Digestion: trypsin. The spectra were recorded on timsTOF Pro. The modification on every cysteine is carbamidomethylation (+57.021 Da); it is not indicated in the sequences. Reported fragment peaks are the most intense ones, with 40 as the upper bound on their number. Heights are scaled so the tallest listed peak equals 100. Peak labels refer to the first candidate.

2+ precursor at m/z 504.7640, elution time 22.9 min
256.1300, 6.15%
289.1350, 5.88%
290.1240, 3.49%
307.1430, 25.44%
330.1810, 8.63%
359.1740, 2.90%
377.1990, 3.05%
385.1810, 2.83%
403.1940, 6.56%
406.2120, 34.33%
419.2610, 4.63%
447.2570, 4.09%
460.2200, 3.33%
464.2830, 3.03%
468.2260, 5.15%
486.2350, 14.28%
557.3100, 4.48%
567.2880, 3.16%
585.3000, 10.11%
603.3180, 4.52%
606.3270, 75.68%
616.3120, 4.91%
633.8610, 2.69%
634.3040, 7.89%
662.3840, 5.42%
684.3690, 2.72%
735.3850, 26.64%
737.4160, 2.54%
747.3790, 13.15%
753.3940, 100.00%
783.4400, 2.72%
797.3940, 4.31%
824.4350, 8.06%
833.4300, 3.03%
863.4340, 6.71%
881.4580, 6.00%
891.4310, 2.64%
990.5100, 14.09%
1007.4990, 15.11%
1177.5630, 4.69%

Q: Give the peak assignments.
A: y(2) +CK 307.1430, y(3) +V 406.2120, y(5) +TV 606.3270, y(6) +F 753.3940, y(6)(2+) 377.1990, y(7) +A 824.4350, y(8) +G 881.4580, b(3) +[Formyl]-VGA 256.1300, b(4) +F 403.1940, b(6) +TV 603.3180, y(2)-H2O 289.1350, y(6)-H2O 735.3850, y(8)-H2O 863.4340, b(4)-H2O 385.1810, b(5)-H2O 486.2350, b(6)-H2O 585.3000, b(7)-H2O 684.3690, VVC internal 359.1740, FTVV internal 447.2570, TVVC internal 460.2200

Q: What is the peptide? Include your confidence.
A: [Formyl]-VGAFTVVCK, probability 0.90